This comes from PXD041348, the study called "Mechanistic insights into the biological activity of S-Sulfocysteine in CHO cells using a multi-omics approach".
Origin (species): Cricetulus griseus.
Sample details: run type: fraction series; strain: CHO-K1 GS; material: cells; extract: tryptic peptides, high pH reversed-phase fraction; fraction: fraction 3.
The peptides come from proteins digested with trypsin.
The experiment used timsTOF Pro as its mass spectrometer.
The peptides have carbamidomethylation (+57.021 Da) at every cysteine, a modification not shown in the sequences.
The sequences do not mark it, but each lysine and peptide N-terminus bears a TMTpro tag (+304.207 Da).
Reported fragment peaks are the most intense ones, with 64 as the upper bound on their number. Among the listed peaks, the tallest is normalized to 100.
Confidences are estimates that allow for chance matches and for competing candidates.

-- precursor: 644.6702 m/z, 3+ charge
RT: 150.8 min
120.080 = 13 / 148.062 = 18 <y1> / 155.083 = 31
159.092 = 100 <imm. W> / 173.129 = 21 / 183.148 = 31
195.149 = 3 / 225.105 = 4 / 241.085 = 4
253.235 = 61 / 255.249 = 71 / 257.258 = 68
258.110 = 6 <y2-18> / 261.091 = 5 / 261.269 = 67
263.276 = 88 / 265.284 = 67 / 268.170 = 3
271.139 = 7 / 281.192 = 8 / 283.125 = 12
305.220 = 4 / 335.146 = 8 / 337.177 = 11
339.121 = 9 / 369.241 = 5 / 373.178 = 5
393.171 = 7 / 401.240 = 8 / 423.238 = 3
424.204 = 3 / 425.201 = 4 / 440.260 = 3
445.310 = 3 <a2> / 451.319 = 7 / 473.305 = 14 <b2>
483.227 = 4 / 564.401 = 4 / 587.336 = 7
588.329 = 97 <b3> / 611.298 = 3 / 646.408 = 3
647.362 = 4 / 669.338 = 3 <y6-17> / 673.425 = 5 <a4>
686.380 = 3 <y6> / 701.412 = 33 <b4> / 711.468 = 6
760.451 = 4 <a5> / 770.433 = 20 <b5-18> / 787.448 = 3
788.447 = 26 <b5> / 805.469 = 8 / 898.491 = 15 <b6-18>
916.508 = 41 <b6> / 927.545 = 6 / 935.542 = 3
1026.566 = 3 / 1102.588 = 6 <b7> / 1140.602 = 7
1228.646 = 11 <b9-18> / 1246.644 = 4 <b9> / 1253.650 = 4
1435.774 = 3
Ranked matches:
- PADISQWSGPLSLQE, probability 99%
Mods: only the fixed ones
Theoretical neutral mass: 1930.9961 Da
Explained intensity: 37%
Cleavages seen: 8 of 14
Source protein: Phosphatidylethanolamine-binding protein 1 (Pebp1, A0A8C2MPJ6)
Location: 2-16
Species: Cricetulus griseus
Neutral mass: 1930.989 Da
Stretches of unproven order: P1-A2, S8-G9, P10-Q14